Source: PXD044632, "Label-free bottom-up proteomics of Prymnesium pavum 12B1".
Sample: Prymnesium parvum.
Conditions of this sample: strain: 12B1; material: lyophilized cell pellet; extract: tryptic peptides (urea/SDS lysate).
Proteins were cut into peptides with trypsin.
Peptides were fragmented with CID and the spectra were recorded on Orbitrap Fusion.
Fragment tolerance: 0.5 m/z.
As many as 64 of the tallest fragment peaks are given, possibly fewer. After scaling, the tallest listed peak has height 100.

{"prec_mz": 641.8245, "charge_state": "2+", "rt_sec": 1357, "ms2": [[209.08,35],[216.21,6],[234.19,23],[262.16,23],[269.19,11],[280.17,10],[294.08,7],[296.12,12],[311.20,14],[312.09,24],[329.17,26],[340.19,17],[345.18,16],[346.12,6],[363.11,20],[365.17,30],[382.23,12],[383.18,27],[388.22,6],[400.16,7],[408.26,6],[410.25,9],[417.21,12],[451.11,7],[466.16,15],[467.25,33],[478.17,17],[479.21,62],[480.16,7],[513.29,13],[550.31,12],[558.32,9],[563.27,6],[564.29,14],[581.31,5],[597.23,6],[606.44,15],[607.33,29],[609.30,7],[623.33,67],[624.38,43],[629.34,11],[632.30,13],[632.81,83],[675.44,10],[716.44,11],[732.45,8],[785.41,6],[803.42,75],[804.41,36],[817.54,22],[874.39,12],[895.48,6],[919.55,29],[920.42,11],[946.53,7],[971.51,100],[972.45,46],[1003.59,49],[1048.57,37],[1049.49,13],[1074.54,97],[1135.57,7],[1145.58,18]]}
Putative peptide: HAAGETSAGINVR
Confidence: 99%
Calculated monoisotopic mass: 1281.6426 Da
Bonds covered: 9 of 12
Protein: T-complex protein 1 subunit delta (AB1Y20_014636, A0AB34IE59)
Protein positions: 493-505
Species: Prymnesium parvum
Precursor neutral mass: 1281.634 Da
Annotated peaks:
209.08,b2
262.16,b3-18
280.17,b3
363.11,b8^2+
388.22,y3
466.16,b5
558.32,y5
629.34,y6
632.81,prec-18^2+
716.44,y7
817.54,y8
895.48,b10
946.53,y9
1003.59,y10
1074.54,y11
1145.58,y12